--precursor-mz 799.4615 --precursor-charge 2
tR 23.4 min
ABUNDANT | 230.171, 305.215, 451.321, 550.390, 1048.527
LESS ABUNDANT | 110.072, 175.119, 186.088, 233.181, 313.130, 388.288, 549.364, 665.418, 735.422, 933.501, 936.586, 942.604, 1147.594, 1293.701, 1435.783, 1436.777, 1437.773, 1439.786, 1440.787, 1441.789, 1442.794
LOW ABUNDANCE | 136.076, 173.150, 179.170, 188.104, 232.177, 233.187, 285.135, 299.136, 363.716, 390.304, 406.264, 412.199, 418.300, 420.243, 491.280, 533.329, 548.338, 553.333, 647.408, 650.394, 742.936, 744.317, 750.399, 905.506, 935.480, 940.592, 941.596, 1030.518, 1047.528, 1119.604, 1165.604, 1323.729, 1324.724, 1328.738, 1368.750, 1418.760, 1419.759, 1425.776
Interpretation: [+42.0106]-AGQSDK[+304.2071]DVK[+304.2071]
Estimated confidence: 99%
Alternative assignments: nothing close
Modifications: acetylation on the N-terminus, a TMTpro tag on K6 and a TMTpro tag on K9 | Calculated mass: 1596.8968 Da | Share of listed intensity explained: 38% | Backbone bonds with an ion: 6 of 8 | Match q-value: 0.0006 | Source protein: Cytochrome b5 (Cyb5a, P56395) | Protein positions: 2-10 | Organism: Mus musculus | Residues the ladder does not order: G2-Q3, S4-D5
Marked peaks: 1048.527 -> b7, 451.321 -> y1, 550.390 -> y2, 305.215 -> cleaved tag, 549.364 -> y4^2+, 1147.594 -> b8, 665.418 -> y3, 933.501 -> b6, 650.394 -> y6^2+, 1119.604 -> a8, 750.399 -> int. SDK[+304.2071]D, 742.936 -> y8^2+, 647.408 -> y3-H2O, 905.506 -> a6, 1030.518 -> b7-H2O, 299.136 -> b3

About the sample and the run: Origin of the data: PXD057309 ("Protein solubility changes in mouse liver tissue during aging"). Organism of origin: Mus musculus. Conditions of this sample: run type: fraction series; material: liver; fraction: 22. Proteins were cut into peptides with trypsin. Instrument = Orbitrap Exploris 480; fragmentation = HCD.